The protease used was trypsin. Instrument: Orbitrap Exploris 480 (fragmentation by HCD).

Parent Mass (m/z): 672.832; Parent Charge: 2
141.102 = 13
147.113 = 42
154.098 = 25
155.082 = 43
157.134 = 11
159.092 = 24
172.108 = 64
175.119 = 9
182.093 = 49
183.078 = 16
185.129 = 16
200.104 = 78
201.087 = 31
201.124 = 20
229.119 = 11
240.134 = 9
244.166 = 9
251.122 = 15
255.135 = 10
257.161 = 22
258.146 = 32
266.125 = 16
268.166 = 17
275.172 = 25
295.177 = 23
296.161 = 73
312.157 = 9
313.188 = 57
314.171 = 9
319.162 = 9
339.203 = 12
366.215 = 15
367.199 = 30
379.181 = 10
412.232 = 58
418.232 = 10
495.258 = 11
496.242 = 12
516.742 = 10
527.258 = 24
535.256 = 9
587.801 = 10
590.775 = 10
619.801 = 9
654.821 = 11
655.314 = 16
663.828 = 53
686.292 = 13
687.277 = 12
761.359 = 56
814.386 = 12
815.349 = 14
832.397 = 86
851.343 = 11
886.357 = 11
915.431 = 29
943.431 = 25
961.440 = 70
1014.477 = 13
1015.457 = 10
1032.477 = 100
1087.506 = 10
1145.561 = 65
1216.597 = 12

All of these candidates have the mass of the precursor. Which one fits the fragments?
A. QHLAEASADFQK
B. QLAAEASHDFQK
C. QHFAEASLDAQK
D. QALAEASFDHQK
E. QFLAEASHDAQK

Answer: D
Per candidate, the matched b and y ions number 4 for A, 9 for B, 4 for C, 13 for D and 3 for E.

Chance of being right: 99%
Assigned peaks:
147.113 → y1 +K
275.172 → y2 +Q
412.232 → y3 +H
527.258 → y4 +D
761.359 → y6 +SF
832.397 → y7 +A
961.440 → y8 +E
1032.477 → y9 +A
516.742 → y9^2
1145.561 → y10 +L
1216.597 → y11 +A
200.104 → b2 +QA
313.188 → b3 +L
257.161 → y2-H2O
258.146 → y2-NH3
814.386 → y7-H2O
943.431 → y8-H2O
1015.457 → y9-NH3
182.093 → b2-H2O
183.078 → b2-NH3
295.177 → b3-H2O
296.161 → b3-NH3
366.215 → b4-H2O
367.199 → b4-NH3
495.258 → b5-H2O
496.242 → b5-NH3
915.431 → b9-H2O
590.775 → b11-H2O^2
172.108 → a2
663.828 → p-H2O^2
157.134 → int. AL-CO
185.129 → int. AL
201.087 → int. AE
266.125 → int. HQ
314.171 → int. LAE